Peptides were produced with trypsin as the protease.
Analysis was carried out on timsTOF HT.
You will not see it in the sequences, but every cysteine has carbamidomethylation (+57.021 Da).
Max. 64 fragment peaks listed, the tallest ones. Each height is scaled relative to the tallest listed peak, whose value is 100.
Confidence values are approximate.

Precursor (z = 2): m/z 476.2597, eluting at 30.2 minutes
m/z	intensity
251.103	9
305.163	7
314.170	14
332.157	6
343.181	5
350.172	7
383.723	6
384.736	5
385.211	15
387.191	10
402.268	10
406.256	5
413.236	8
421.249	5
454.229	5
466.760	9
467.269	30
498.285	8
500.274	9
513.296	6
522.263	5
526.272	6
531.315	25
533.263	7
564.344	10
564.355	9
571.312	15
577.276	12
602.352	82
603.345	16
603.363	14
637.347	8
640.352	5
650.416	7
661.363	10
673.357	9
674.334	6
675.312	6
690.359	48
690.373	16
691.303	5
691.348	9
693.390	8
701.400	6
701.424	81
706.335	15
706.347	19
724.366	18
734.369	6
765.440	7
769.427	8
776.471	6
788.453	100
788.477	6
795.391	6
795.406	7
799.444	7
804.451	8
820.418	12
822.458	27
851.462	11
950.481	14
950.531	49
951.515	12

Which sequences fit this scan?
#1 YSVAELAAK (firm, 99%)

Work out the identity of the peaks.
402.268 y_4 | 531.315 y_5 | 602.352 y_6 | 701.424 y_7 | 788.453 y_8 | 251.103 b_2 | 350.172 b_3 | 734.369 b_7 | 951.515 p | 314.170 internal AEL | 385.211 internal AELA | 387.191 internal SVAE

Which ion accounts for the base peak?
The peak at m/z 788.453 comes from y_8, that is, the last 8 residues (SVAELAAK), charge 1+.

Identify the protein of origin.
Uncharacterized protein (D1632_01880, A0A3M7LDC3), residues 50 to 58.